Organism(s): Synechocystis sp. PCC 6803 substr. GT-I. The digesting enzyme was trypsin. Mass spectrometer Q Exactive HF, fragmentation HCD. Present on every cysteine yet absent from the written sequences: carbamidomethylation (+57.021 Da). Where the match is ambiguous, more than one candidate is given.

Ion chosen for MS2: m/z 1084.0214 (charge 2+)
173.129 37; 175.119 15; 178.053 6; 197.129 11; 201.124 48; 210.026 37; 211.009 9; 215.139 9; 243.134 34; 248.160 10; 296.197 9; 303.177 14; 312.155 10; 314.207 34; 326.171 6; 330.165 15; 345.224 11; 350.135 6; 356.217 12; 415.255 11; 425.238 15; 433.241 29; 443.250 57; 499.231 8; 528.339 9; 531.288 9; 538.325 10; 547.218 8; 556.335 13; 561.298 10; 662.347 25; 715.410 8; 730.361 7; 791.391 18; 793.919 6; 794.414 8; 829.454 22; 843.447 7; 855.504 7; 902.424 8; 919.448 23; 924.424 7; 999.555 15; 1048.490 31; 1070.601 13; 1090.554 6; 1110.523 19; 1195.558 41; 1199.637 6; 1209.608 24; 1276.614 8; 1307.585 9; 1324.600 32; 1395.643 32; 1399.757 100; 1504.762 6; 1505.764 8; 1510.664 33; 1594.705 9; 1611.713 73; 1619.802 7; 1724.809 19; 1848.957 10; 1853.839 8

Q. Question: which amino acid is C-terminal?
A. K (lysine).

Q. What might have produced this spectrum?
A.
* SLLEITDAEFEQETQGQTK	99%

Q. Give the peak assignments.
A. 1611.713 y14, 443.250 b4, 201.124 b2, 1195.558 y10, 173.129 a2, 314.207 b3, 243.134 internal LE, 1510.664 y13, 1324.600 y11, 1395.643 y12, 1048.490 y9, 433.241 y4, 662.347 y6, 919.448 y8, 1724.809 y15, 791.391 y7, 425.238 b4-H2O, 330.165 internal ITD, 556.335 b5, 356.217 internal LLE, 415.255 a4, 197.129 internal IT-H2O, 561.298 y5, 248.160 y2, 312.155 internal ITD-H2O, 538.325 b5-H2O, 215.139 internal IT, 1307.585 y11-NH3, 528.339 a5, 296.197 b3-H2O, 902.424 y8-NH3, 1853.839 y16, 843.447 b8

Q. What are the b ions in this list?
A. b2, b3, b4, b5 and b8.

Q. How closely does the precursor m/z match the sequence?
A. Referenced to the computed m/z of 1084.0237, the error is -2.1 ppm.